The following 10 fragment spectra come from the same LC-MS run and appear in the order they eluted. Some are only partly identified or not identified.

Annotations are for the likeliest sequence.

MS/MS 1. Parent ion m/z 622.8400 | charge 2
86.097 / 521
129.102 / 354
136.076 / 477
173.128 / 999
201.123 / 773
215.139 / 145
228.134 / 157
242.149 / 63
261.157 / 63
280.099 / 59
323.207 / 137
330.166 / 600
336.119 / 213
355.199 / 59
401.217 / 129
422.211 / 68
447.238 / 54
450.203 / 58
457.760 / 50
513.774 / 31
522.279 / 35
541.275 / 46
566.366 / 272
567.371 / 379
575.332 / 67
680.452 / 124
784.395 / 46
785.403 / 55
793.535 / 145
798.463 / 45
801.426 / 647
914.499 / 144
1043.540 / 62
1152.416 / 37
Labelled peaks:
| m/z | ion |
|---|---|
| 261.16 | y2 +NK |
| 447.24 | y3 +W |
| 575.33 | y4 +K |
| 801.43 | y6 +PE |
| 401.22 | y6^2 |
| 914.50 | y7 +L |
| 457.76 | y7^2 |
| 1043.54 | y8 +E |
| 522.28 | y8^2 |
| 201.12 | b2 +SL |
| 330.17 | b3 +E |
| 129.10 | y1-H2O |
| 784.40 | y6-NH3 |
| 513.77 | y8-NH3^2 |
| 173.13 | a2 |
| 355.20 | PEK internal |
| 541.28 | PEKW internal |
| 86.10 | imm(L/I) |
| 785.40 | y6-NH3 iso1 |
Likeliest peptide: SLELPEKWNK as its M+1 isotope
Estimated confidence: 0.99
Formula: C57H90N14O17; Calculated monoisotopic mass: 1242.6608 Da; Organism: Caenorhabditis elegans; Measured neutral mass: 1243.665 Da (M+1 peak)

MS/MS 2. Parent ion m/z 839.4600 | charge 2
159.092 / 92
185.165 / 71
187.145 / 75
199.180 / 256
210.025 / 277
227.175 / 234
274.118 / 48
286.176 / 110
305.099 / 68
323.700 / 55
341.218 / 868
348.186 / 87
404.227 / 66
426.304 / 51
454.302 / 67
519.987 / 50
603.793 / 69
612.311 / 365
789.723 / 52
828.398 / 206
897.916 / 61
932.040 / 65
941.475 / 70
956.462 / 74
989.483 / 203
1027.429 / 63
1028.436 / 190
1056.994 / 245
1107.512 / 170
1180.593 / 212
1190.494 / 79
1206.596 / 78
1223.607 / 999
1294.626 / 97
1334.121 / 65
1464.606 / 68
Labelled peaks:
| m/z | ion |
|---|---|
| 828.40 | y7 |
| 941.48 | y8 +L |
| 1223.61 | y11 +PAN |
| 612.31 | y11^2 |
| 227.18 | b2 +II |
| 341.22 | b3 +N |
| 454.30 | b4 +L |
| 1206.60 | y11-NH3 |
| 603.79 | y11-NH3^2 |
| 199.18 | a2 |
| 426.30 | a4 |
Likeliest peptide: IINLPANLANETTHR as its M+1 isotope
Estimated confidence: 0.90
Formula: C72H121N23O23; Calculated monoisotopic mass: 1675.9006 Da; Organism: Caenorhabditis elegans; Measured neutral mass: 1676.905 Da (M+1 peak)

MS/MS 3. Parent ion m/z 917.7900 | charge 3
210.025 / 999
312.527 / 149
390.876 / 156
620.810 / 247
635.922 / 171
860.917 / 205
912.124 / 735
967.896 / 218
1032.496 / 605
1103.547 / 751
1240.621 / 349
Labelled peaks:
| m/z | ion |
|---|---|
| 1032.50 | y8 |
| 1103.55 | y9 +A |
| 1240.62 | y10 +H |
| 620.81 | y10^2 |
Likeliest peptide: RLLNQELEFETHHAAYFYEAIR as its M+1 isotope
Estimated confidence: 0.30
Alternative assignments: RLLN[+0.9840]QELEFETHHAAYFYEAIR 0.25; RLLNQ[+0.9840]ELEFETHHAAYFYEAIR 0.05; none of these 0.40
Either deamidation, or the instrument picked a heavier isotope.
Measured neutral mass: 2750.348 Da (M+1 peak)

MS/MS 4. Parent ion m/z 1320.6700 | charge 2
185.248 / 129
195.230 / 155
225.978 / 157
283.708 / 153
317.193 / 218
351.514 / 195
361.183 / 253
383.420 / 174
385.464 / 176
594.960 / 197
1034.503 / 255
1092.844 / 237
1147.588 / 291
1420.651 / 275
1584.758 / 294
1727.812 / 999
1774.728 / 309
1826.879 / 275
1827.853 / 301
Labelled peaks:
| m/z | ion |
|---|---|
| 317.19 | y3 +AAR |
| 1034.50 | y10 |
| 1147.59 | y11 +L |
| 1727.81 | y16 |
| 1826.88 | y17 +V |
Likeliest peptide: VSLAQNSLVGSYC[+57.0215]ILSSNGC[+57.0215]LVAAR as its M+1 isotope
Estimated confidence: 0.55
Alternative assignments: VSLAQN[+0.9840]SLVGSYC[+57.0215]ILSSNGC[+57.0215]LVAAR 0.05; none of these 0.40
Either deamidation, or the instrument picked a heavier isotope.
Measured neutral mass: 2639.325 Da (M+1 peak)

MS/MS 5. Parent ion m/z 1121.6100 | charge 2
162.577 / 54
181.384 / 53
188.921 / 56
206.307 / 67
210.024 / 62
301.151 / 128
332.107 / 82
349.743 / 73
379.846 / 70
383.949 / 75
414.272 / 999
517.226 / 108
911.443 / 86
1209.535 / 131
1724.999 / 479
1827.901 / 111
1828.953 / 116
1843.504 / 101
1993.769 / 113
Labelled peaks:
| m/z | ion |
|---|---|
| 414.27 | y4 |
| 1725.00 | y16 |
| 332.11 | b3 +TDD |
| 517.23 | b5 +GK |
| 301.15 | DGK internal |
Likeliest peptide: TDDGKPFTALLQEQGIIPGIK as its M+1 isotope
Estimated confidence: 0.60
Alternative assignments: none of these 0.40
Measured neutral mass: 2241.205 Da (M+1 peak)

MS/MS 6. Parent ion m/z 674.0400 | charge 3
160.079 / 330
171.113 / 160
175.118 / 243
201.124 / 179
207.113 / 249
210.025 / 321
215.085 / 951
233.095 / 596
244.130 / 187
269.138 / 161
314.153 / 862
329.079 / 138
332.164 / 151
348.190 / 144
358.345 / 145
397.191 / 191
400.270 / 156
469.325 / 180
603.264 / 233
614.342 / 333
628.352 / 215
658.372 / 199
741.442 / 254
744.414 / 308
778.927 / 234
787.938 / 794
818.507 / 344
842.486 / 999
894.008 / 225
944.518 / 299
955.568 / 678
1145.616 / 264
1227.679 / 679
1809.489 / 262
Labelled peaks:
| m/z | ion |
|---|---|
| 175.12 | y1 +R |
| 400.27 | y3 +PK |
| 628.35 | y5 +NN |
| 741.44 | y6 +L |
| 842.49 | y7 +T |
| 955.57 | y8 +L |
| 1227.68 | y11 +SNA |
| 614.34 | y11^2 |
| 744.41 | y13^2 +FI |
| 787.94 | y14^2 +S |
| 894.01 | y16^2 +VL |
| 233.10 | b2 +MT |
| 332.16 | b3 +V |
| 778.93 | y14-H2O^2 |
| 215.09 | b2-H2O |
| 314.15 | b3-H2O |
| 201.12 | TV internal |
| 348.19 | LSF internal |
Likeliest peptide: MTVLSFISNALTLNNPKR as its M+1 isotope
Estimated confidence: 0.99
Formula: C89H151N25O26S; Calculated monoisotopic mass: 2018.0983 Da; Organism: Caenorhabditis elegans; Measured neutral mass: 2019.098 Da (M+1 peak)

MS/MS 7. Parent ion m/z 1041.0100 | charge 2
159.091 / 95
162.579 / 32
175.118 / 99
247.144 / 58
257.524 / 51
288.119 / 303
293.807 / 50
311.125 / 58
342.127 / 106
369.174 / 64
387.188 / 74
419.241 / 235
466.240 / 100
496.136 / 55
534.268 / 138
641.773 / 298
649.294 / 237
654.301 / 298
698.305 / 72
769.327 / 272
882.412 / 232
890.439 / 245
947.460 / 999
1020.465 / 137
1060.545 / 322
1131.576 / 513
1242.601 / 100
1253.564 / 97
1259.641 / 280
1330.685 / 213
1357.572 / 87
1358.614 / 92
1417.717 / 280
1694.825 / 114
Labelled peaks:
| m/z | ion |
|---|---|
| 175.12 | y1 +R |
| 419.24 | y3 +LM |
| 534.27 | y4 +D |
| 649.29 | y5 +D |
| 890.44 | y8 +GAL |
| 947.46 | y9 +G |
| 1060.55 | y10 +I |
| 1131.58 | y11 +A |
| 1259.64 | y12 +Q |
| 1330.69 | y13 +A |
| 1417.72 | y14 +S |
| 288.12 | b3 +SAE |
| 387.19 | b4 +V |
| 1020.47 | b10 |
| 1242.60 | y12-NH3 |
| 369.17 | b4-H2O |
| 247.14 | VF internal |
Likeliest peptide: SAEVFESAQAIGGALDDLMR as its M+1 isotope
Estimated confidence: 0.99
Formula: C88H142N24O32S; Calculated monoisotopic mass: 2078.9943 Da; Organism: Caenorhabditis elegans; Measured neutral mass: 2080.005 Da (M+1 peak)

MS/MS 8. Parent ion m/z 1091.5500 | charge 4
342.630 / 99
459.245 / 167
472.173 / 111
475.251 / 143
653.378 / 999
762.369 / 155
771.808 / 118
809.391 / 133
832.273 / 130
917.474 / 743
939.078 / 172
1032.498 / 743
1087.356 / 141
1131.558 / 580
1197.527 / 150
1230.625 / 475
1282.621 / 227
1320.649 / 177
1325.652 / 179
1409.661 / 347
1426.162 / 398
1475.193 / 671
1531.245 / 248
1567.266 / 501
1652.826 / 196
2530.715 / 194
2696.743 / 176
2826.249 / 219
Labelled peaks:
| m/z | ion |
|---|---|
| 475.25 | y4 |
| 917.47 | y8 |
| 459.25 | y8^2 |
| 1032.50 | y9 +D |
| 1131.56 | y10 +V |
| 1230.63 | y11 +V |
| 1652.83 | b15 |
| 1282.62 | b23^2 |
| 1531.25 | b28^2 |
Likeliest peptide: TWVSIQGDEHSVVTLPADEMDRPAVDVLAVVDPLTMEAQK as its M+1 isotope
Estimated confidence: 0.60
Alternative assignments: none of these 0.40
Measured neutral mass: 4362.171 Da (M+1 peak)

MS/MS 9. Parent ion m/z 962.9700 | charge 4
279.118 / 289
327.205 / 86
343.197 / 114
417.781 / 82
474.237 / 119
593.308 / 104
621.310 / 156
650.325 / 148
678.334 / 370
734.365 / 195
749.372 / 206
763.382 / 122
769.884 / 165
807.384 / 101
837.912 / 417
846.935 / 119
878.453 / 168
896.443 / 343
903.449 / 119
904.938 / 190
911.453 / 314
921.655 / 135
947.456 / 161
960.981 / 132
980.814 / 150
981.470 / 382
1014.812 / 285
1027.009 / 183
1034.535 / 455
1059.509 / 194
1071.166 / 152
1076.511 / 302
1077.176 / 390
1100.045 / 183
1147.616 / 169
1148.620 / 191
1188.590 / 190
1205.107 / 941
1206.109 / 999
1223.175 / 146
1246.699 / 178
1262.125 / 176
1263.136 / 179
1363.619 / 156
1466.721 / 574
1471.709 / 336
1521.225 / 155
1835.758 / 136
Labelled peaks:
| m/z | ion |
|---|---|
| 678.33 | y5 |
| 749.37 | y6 +A |
| 896.44 | y7 +F |
| 1466.72 | y13 |
| 837.91 | y15^2 +HA |
| 911.45 | y16^2 +F |
| 960.98 | y17^2 +V |
| 1100.05 | y19^2 +FM |
| 1205.11 | y21^2 +PL |
| 1262.13 | y22^2 +N |
| 980.81 | y26^3 |
| 1521.23 | y27^2 +T |
| 1076.51 | y28^3 +W |
| 279.12 | b2 +FM |
| 621.31 | b5 +TQL |
| 807.38 | b6 +W |
| 593.31 | a5 |
| 343.20 | TQL internal |
| 474.24 | MTQL internal |
Likeliest peptide: FMTQLWTTDNSNPLFMVFHAPAMSAIFASQC[+57.0215]RK as its M+1 isotope
Estimated confidence: 0.85
Alternative assignments: none of these 0.15
Formula: C173H259N45O47S4; Calculated monoisotopic mass: 3846.8143 Da; Organism: Caenorhabditis elegans; Measured neutral mass: 3847.851 Da (M+1 peak)

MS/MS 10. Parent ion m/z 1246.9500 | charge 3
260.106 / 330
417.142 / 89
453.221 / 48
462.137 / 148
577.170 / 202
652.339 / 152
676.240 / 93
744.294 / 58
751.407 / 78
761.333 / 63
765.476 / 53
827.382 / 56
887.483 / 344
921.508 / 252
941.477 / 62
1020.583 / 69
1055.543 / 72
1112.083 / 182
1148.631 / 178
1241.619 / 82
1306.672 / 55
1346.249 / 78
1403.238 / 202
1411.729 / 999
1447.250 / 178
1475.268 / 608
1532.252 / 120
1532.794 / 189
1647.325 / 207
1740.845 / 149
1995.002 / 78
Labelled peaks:
| m/z | ion |
|---|---|
| 652.34 | y6 |
| 751.41 | y7 +V |
| 921.51 | y9 +GI |
| 1020.58 | y10 +V |
| 1148.63 | y11 +Q |
| 1055.54 | y19^2 |
| 1112.08 | y20^2 +L |
| 1241.62 | y22^2 +C[+57.0215]V |
| 1475.27 | y27^2 |
| 260.11 | b2 +VC[+57.0215] |
| 676.24 | b5 +WDD |
| 417.14 | WDD internal |
| 577.17 | C[+57.0215]WDD internal |
Likeliest peptide: VC[+57.0215]WDDIGAPLEC[+57.0215]VLDVENNKYVQVGIVSGLYGR as its M+1 isotope
Estimated confidence: 0.75
Alternative assignments: VC[+57.0215]WDDIGAPLEC[+57.0215]VLDVENN[+0.9840]KYVQVGIVSGLYGR 0.05; VC[+57.0215]WDDIGAPLEC[+57.0215]VLDVEN[+0.9840]NKYVQVGIVSGLYGR 0.05
Either deamidation, or the instrument picked a heavier isotope.
Organism: Caenorhabditis elegans; Measured neutral mass: 3737.828 Da (M+1 peak)

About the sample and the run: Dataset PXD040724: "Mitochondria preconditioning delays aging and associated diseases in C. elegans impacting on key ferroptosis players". Taxon: Caenorhabditis elegans. The study asks whether mild iron depletion, through frataxin silencing or the iron chelator bipyridine, protects C. elegans against hypoxia-, age- and proteotoxicity-induced neuromuscular decline, possibly by counteracting ferroptosis. Proteomics of worm lysates was used to examine the mechanism. Conditions of this sample: material: whole worms; extract: tryptic digest of worm lysate. The protease here was trypsin. The instrument in this experiment was Q Exactive.